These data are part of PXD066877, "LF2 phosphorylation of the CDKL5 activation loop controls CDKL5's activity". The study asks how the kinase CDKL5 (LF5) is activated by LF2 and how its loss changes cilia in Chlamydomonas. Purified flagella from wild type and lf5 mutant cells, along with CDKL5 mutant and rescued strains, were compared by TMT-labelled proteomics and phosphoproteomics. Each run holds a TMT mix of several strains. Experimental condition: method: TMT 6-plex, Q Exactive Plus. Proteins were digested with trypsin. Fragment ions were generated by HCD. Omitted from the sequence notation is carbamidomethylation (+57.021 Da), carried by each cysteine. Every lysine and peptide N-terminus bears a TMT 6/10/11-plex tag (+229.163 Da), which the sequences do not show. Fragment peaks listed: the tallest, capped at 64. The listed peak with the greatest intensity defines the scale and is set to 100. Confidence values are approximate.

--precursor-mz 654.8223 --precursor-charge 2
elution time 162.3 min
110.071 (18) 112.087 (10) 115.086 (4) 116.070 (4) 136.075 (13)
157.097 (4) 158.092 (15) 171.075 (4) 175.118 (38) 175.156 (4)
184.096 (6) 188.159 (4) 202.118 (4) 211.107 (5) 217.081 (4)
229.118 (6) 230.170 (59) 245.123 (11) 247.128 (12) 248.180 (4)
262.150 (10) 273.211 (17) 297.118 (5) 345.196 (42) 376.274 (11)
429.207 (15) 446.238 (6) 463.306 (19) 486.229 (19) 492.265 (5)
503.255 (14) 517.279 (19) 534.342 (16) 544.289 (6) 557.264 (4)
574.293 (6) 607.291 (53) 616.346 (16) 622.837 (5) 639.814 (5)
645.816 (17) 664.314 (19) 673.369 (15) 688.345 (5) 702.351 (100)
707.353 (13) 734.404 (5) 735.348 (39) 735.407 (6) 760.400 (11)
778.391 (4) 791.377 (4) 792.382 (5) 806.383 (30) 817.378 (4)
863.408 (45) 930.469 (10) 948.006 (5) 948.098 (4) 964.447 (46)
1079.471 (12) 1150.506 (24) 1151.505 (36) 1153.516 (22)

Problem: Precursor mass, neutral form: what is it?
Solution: Applying (m/z − 1.00728) × 2 yields 1307.630 Da.

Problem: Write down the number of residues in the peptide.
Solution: Its length is 11 residues.

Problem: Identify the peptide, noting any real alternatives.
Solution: {"DFDGAAGPSSR": "secure, 99%"}

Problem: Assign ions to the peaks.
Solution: [(112.09, "R-NH3 immonium"), (158.09, "y1-NH3"), (175.12, "y1"), (230.17, "tag ion"), (245.12, "y2-NH3"), (262.15, "y2"), (345.20, "b1"), (429.21, "y4-NH3"), (446.24, "y4"), (486.23, "y5-NH3"), (492.27, "b2"), (503.26, "y5"), (557.26, "y6-NH3"), (574.29, "y6"), (607.29, "b3"), (645.82, "precursor-H2O++"), (664.31, "b4"), (702.35, "y8"), (707.35, "a5"), (735.35, "b5"), (778.39, "a6"), (806.38, "b6"), (817.38, "y9"), (863.41, "b7"), (964.45, "y10")]

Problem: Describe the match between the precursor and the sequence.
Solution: The error is -0.6 ppm relative to the theoretical m/z of 654.8227.

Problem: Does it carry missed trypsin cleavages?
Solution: No, none.

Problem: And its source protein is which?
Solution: Presenilin (CHLRE_02g078858v5, A0A2K3E0E4), residues 488 to 498.

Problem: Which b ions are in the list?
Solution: b1, b2, b3, b4, b5, b6 and b7.